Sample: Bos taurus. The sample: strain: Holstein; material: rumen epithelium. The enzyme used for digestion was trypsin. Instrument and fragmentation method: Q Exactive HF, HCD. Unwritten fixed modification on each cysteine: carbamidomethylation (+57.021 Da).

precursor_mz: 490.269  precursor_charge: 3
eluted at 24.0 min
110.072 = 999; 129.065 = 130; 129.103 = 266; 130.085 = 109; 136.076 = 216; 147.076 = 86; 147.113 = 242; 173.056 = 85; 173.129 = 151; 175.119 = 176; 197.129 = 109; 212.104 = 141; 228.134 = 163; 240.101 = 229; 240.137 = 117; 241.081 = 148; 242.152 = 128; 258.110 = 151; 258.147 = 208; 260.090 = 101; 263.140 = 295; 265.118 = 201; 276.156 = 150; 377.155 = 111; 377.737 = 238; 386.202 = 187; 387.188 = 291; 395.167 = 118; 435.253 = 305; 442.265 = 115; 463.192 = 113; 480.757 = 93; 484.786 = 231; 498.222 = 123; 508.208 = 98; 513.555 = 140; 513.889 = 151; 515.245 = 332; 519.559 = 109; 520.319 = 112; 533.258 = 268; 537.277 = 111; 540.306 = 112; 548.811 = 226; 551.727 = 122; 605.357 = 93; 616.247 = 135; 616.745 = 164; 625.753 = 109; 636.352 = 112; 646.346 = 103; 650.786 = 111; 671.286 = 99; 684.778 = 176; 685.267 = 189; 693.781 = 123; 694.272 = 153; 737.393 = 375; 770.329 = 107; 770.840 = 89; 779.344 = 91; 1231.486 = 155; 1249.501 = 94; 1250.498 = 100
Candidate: DGSLQVN(deam)GGRPVLR, probability 0.98
PTMs: deamidation on N7 | Intensity explained: 17% | Backbone bonds with an ion: 7 of 13 | Measured neutral mass: 1467.785 Da
Annotation:
b_2: 173.06
y_1: 175.12
b_3: 260.09
y_7^2: 377.74
y_8^2: 435.25
y_9^2: 484.79
b_11-NH3^2: 533.26
y_10-NH3^2: 540.31
y_10^2: 548.81
y_11^2: 605.36